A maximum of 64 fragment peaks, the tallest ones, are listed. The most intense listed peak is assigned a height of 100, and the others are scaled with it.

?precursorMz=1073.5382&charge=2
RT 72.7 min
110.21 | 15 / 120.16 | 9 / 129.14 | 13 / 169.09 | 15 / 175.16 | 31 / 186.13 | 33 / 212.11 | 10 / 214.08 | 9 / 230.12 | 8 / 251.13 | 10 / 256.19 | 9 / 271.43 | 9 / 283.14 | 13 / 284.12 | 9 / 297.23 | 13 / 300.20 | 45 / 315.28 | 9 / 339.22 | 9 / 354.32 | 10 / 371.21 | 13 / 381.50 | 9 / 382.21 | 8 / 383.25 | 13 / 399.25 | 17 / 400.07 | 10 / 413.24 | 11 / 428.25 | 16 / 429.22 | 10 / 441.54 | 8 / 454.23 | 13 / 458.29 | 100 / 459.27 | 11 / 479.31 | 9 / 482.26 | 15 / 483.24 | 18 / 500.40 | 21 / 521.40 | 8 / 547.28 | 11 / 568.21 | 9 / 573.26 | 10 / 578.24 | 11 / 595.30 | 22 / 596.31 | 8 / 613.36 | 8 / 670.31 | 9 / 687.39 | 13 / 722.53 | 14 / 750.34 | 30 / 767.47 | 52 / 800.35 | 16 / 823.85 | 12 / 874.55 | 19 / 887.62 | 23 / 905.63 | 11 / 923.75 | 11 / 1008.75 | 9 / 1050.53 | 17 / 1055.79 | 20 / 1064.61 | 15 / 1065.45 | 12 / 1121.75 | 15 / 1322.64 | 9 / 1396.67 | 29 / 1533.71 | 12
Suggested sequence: GQNVTIHGW(+31.99)AYSINDGLLR
Estimated confidence: fairly high, 85%
PTMs: dioxidation on W9; Calculated mass: 2145.0603 Da; Intensity explained: 68%; Cleavages seen: 14 of 18
Annotation:
110.21: immonium H
169.09: b2-NH3
175.16: y1
186.13: b2
283.14: b3-NH3
300.20: b3
371.21: a4
382.21: b4-NH3
383.25: y3-H2O
399.25: b4
441.54: y4-NH3
458.29: y4
459.27: y4+i
482.26: b5-H2O
483.24: b5-NH3
500.40: b5
573.26: y5
595.30: b6-H2O
613.36: b6
670.31: y6-NH3 or y11(2+)
687.39: y6
722.53: a7
750.34: b7
767.47: y13(2+)
800.35: y7
874.55: y15(2+)
887.62: y8
1050.53: y9
1064.61: precursor-H2O(2+)
1121.75: y10
1322.64: y11-NH3
1396.67: y12
1533.71: y13

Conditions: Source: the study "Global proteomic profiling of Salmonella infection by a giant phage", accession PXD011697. Conditions of this sample: organism: Salmonella enterica serovar Typhimurium; material: cells; medium: M9CA medium with glucose. Proteolysis was carried out with trypsin. The mass spectrometer used for acquisition was Orbitrap Fusion Lumos. Fragment m/z values are accurate only to about 0.5.